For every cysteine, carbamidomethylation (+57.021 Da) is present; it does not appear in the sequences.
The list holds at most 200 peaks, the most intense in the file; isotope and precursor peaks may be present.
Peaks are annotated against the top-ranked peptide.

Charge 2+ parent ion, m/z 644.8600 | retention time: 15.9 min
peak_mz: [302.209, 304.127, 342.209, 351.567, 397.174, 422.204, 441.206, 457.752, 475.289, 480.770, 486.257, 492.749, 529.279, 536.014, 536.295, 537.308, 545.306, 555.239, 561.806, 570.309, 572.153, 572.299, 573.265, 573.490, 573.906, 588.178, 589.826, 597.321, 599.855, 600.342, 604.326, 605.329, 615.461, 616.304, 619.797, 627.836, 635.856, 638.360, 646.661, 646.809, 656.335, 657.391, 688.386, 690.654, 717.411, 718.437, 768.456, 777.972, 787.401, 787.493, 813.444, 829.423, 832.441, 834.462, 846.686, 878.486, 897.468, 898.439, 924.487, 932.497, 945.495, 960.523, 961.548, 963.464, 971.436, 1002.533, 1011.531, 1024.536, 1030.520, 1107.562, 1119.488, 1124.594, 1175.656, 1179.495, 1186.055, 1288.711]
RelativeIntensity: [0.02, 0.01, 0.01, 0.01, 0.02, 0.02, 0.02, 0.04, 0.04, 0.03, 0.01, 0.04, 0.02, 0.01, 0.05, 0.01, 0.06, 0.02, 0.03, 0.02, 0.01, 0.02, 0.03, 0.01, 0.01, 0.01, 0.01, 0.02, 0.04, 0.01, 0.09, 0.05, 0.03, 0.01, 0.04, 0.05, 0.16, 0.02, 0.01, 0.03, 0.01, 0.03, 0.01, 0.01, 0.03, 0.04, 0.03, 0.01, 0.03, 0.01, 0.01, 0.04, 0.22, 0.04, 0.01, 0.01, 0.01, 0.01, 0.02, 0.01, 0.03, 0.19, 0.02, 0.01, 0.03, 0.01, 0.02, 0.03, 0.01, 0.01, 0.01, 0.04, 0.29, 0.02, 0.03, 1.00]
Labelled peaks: 475.289 y4 | 604.326 y5 | 717.411 y6 | 832.441 y7 | 960.523 y8 | 480.770 y8^2+ | 572.299 b5 | 536.295 y9-17^2+ | 924.487 b8-18 | 1124.594 b10-18 | 635.856 p-18^2+ | 1288.711 p | 486.257 KDIE internal | 605.329 y5 isotope
Candidate sequences: {"ISQKDIEQSIK": "99%"}
Formula: C55H97N15O20
Theoretical neutral mass: 1287.7034 Da
Matched intensity: 57%
Backbone bonds with an ion: 5 of 10
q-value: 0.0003
Protein match: Annexin A4 (ANXA4, P09525)
Protein's organism: Homo sapiens
Observed mass: 1287.705 Da

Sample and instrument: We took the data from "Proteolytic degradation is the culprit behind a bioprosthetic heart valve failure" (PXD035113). Sample origin: Homo sapiens. The proteins were cleaved with trypsin. Instrument: maXis.